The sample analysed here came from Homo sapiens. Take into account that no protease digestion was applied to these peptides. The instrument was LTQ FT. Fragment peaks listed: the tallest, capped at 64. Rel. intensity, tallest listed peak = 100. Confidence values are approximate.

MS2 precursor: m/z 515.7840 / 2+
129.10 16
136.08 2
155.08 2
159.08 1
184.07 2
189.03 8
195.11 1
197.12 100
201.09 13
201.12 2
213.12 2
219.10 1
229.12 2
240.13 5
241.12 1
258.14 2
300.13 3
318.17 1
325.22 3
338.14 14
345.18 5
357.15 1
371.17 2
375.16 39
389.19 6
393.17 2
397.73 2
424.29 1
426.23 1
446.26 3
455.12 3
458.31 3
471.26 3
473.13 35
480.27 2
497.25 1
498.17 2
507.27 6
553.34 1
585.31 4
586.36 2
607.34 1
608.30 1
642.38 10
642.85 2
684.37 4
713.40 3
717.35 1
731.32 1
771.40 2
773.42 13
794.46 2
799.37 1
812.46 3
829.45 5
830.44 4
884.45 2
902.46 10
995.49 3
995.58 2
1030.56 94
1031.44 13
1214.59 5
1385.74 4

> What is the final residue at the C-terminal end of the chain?
Alanine (A)

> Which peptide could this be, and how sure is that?
  KEMPVKVEA (99%)

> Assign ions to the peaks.
201.09 (y2-18), 219.10 (y2), 240.13 (b2-18), 241.12 (b2-17), 258.14 (b2), 318.17 (y3), 371.17 (b3-18), 389.19 (b3), 397.73 (b7-18(2+)), 446.26 (y4), 471.26 (b8(2+)), 507.27 (parent-17(2+)), 585.31 (b5), 642.38 (y6), 713.40 (b6), 773.42 (y7), 794.46 (b7-18), 812.46 (b7), 884.45 (y8-18), 902.46 (y8), 1030.56 (parent)

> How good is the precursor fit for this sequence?
m/z calculated: 515.7837. Resulting error: +0.6 ppm.

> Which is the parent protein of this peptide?
Importin-8 (IPO8, O15397), residues 510 to 518.

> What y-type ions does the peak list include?
y2, y3, y4, y6, y7 and y8.